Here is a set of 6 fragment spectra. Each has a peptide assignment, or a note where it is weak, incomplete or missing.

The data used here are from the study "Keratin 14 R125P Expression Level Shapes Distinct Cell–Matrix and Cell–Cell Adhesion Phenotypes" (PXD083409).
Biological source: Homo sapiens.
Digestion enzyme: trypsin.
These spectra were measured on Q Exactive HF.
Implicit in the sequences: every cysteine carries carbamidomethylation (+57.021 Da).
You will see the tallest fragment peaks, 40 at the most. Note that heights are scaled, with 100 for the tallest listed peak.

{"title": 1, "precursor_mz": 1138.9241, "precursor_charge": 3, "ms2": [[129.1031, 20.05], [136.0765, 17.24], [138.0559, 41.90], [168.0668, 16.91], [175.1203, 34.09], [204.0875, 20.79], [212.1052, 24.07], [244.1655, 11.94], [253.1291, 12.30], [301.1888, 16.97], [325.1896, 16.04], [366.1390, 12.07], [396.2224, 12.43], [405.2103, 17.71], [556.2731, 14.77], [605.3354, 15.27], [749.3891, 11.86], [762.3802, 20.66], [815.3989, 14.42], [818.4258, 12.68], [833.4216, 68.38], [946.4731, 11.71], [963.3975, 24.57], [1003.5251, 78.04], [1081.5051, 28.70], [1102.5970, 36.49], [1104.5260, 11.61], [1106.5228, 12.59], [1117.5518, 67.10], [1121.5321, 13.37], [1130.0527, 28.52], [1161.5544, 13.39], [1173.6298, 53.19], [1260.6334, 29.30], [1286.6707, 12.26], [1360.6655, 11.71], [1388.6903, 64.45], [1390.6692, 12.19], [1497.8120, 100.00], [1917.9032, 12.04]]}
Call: ERESFLAPSSGVQPTLAM(ox)PNIAVGQNVTVTER [fairly confident]
Protein match: Desmoglein-2 (DSG2, Q14126)
Organism: Homo sapiens
Neutral mass: 3413.750 Da
Order not fixed by the main ion series: E1-L6, P8-S10, P14-M18, P19-I21, G24-Q25, N26-V27, T28-V29, T30-E31
Fragment ions: 1497.8120 is y14 | 1003.5251 is y9 | 833.4216 is b7 | 1388.6903 is b13 | 1173.6298 is y11 | 1102.5970 is y10 | 175.1203 is y1 | 1260.6334 is b12 | 212.1052 is int(PN) | 762.3802 is b6 | 405.2103 is y3 | 325.1896 is int(VQP) | 605.3354 is y5 | 556.2731 is int(PSSGVQ) | 815.3989 is b7-H2O | 1161.5544 is b11 | 818.4258 is y7 | 1104.5260 is b10

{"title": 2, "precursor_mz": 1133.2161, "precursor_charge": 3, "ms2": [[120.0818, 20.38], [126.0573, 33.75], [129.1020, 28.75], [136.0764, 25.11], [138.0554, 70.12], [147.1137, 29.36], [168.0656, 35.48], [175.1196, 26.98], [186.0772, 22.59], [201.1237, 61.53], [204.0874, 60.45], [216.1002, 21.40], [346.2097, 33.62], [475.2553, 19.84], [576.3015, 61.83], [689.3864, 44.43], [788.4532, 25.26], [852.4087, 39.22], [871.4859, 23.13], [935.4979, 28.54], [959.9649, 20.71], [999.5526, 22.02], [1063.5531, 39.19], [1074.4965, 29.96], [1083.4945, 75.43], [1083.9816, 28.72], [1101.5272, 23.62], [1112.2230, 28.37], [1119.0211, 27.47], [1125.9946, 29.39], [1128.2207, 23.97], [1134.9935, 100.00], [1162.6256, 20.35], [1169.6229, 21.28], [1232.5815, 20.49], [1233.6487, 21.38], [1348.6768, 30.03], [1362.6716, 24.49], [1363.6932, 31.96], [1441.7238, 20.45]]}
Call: EVEGELERKELEFDTNMDAVQM(ox)VITEAQK [confident]
Protein match: Laminin subunit gamma-2 (LAMC2, Q13753)
Organism: Homo sapiens
Neutral mass: 3396.626 Da
Order not fixed by the main ion series: E1-E12, F13-D14, T15-N16, A27-Q28
Fragment ions: 576.3015 is y5 | 201.1237 is a2 | 689.3864 is y6 | 852.4087 is b14++ | 1063.5531 is y9 | 346.2097 is y3 | 1348.6768 is y12 | 1074.4965 is b18-NH3++ | 147.1137 is y1 | 129.1020 is y1-H2O | 935.4979 is y8 | 788.4532 is y7 | 1362.6716 is y23-NH3++ | 999.5526 is y9-CH4SO | 216.1002 is int(TN) | 1233.6487 is y11 | 959.9649 is b16++ | 1441.7238 is b12 | 120.0818 is immonium F | 1162.6256 is y10 | 475.2553 is y4

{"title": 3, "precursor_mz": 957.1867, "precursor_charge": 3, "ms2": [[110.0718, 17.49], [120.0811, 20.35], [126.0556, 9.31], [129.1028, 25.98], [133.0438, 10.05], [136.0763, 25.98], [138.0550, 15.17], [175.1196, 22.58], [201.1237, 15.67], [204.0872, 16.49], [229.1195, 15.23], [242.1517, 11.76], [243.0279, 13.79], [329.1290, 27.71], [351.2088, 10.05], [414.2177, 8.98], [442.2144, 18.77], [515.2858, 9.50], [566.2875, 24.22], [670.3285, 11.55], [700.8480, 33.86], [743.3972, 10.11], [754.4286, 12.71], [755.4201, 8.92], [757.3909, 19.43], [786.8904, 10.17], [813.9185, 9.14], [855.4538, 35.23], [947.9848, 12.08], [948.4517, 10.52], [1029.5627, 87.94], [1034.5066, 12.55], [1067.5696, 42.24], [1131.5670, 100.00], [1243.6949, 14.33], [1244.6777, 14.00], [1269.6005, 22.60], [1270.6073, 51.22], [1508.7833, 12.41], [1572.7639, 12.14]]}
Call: ISGSVTSAKPGYHDIITIPTGATNIEVK [tentative]
Neutral mass: 2868.538 Da
Fragment ions: 1131.5670 is b12-NH3 | 1029.5627 is y10 | 855.4538 is b17-H2O++ | 700.8480 is b14++ | 129.1028 is y1-H2O | 136.0763 is immonium Y | 566.2875 is b12-NH3++ | 757.3909 is b15++ | 110.0718 is immonium H | 201.1237 is b2 | 229.1195 is int(DI) | 1243.6949 is y12 | 515.2858 is y10++

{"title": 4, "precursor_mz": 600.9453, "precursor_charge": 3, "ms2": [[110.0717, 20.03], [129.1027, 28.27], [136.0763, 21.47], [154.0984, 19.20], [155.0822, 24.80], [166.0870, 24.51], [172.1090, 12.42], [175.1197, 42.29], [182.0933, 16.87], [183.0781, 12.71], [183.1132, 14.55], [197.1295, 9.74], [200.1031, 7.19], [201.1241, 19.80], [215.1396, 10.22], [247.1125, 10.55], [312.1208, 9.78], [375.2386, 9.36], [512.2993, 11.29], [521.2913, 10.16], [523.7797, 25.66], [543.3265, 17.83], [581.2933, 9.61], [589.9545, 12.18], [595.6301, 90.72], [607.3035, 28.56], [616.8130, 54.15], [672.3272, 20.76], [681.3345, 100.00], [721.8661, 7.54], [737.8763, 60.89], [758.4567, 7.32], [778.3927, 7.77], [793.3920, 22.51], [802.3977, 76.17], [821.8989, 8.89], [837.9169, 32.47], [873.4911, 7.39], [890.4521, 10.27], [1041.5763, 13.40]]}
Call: EVQCASYNNKPFMGR [tentative]
Neutral mass: 1799.814 Da
Fragment ions: 175.1197 is y1 | 607.3035 is y5 | 136.0763 is immonium Y | 201.1241 is a2 | 182.0933 is y3++ | 247.1125 is y4-NH3++

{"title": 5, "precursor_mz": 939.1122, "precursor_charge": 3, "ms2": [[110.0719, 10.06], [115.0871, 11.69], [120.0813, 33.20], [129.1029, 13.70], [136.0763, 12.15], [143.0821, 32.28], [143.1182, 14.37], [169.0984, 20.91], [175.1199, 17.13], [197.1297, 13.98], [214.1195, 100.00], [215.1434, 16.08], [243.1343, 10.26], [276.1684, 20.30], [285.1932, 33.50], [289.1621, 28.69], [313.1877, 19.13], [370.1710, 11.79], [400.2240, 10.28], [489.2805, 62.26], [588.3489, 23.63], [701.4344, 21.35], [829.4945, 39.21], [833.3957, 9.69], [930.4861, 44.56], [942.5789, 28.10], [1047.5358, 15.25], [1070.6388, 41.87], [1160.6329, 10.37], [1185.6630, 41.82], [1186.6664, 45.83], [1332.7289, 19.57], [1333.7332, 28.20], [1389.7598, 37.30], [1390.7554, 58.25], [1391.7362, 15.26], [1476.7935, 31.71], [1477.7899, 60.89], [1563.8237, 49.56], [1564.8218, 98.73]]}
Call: ELEFDTNM(ox)DAVQM(ox)VITEAQKVDTR [tentative]
Neutral mass: 2814.315 Da
Fragment ions: 120.0813 is immonium F | 276.1684 is y2 | 175.1199 is y1 | 1160.6329 is y10 | 400.2240 is y7-H2O++ | 243.1343 is b2

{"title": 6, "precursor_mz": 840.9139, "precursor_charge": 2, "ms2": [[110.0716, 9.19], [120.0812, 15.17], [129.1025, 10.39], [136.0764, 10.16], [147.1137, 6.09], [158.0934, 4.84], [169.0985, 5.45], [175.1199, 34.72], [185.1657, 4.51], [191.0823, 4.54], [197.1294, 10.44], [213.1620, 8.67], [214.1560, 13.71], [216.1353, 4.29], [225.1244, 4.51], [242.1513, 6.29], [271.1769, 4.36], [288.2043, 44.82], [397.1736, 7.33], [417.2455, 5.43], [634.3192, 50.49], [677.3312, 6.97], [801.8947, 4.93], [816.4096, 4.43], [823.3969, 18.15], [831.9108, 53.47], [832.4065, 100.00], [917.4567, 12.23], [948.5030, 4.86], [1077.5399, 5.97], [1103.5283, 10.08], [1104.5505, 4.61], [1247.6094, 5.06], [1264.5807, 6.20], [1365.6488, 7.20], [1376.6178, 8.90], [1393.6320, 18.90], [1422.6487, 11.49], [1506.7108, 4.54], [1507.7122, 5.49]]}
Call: QLGDFWTRMEELR [confident]
Protein match: Laminin subunit beta-3 (LAMB3, Q13751)
Organism: Homo sapiens
Neutral mass: 1679.813 Da
Order not fixed by the main ion series: Q1-L2, G3-D4, F5-R8, M9-E10
Fragment ions: 832.4065 is prec-NH3++ | 831.9108 is prec-H2O++ | 634.3192 is y9++ | 288.2043 is y2 | 175.1199 is y1 | 1393.6320 is b11 | 120.0812 is immonium F | 214.1560 is a2 | 917.4567 is y7-NH3 | 1422.6487 is y11-NH3 | 1103.5283 is y8-NH3 | 397.1736 is b4-NH3 | 677.3312 is y5 | 242.1513 is b2 | 1264.5807 is b10 | 1507.7122 is b12 isotope | 417.2455 is y3 | 158.0934 is y1-NH3 | 1506.7108 is b12 | 225.1244 is b2-NH3 | 816.4096 is y6-NH3 | 271.1769 is a3